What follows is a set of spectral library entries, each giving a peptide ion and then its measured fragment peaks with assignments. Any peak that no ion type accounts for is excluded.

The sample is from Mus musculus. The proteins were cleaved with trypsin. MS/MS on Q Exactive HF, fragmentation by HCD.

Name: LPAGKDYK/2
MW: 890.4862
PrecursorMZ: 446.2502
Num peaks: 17
70.07 715 immonium P
84.08 459 immonium K-NH3
86.10 748 immonium L/I
129.10 853 y1-H2O
130.09 119 y1-NH3
136.08 89 immonium Y
147.11 364 y1
183.15 122 a2
211.14 177 b2
310.18 785 y2
380.70 190 y7-H2O^2
389.71 999 y7^2
469.24 287 int(PAGKD)
582.32 71 b6
610.32 121 y5
681.36 241 y6
778.41 126 y7
Posterior probability: 0.99

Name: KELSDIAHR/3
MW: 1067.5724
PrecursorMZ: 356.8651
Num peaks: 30
84.05 143 immonium E-H2O
84.08 936 immonium K-NH3
86.10 999 immonium L/I
88.04 76 immonium D
101.11 50 a1
110.07 256 immonium H
156.59 121 y2^2
158.09 42 y1-NH3
175.12 334 y1
192.11 101 y3^2
201.12 98 int(LS)
209.10 51 int(AH)
240.14 58 b2-H2O
241.12 65 b2-NH3
248.65 83 y4^2
312.18 381 y2
349.68 41 y6^2
351.19 40 parent-NH3^3
354.20 53 b3-NH3
366.19 45 y3-NH3
383.22 742 y3
406.23 41 y7^2
440.25 34 b4-H2O
461.74 45 y8-H2O^2
496.30 156 y4
555.28 51 b5-H2O
556.26 162 b5-NH3
573.29 292 b5
611.32 81 y5
698.36 187 y6
Posterior probability: 0.99

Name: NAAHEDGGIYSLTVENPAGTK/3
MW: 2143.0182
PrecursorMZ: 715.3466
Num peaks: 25
173.13 240 int(SL-CO)
201.12 112 int(SL)
233.09 191 int(YS-H2O)
251.10 79 int(YS)
305.18 157 y3
455.26 61 y5-H2O
473.27 646 y5
523.23 90 b5
549.23 148 b11-H2O^2
587.31 419 y6
638.25 98 b6
698.35 101 y7-H2O
752.29 545 b8
815.42 549 y8
837.38 229 a9
848.36 86 b9-NH3
865.38 999 b9
898.47 79 y9-H2O
916.47 991 y9
1028.44 296 b10
1097.46 435 b11-H2O
1098.45 227 b11-NH3
1115.47 175 b11
1116.60 158 y11
1311.60 82 b13-H2O
Posterior probability: 0.99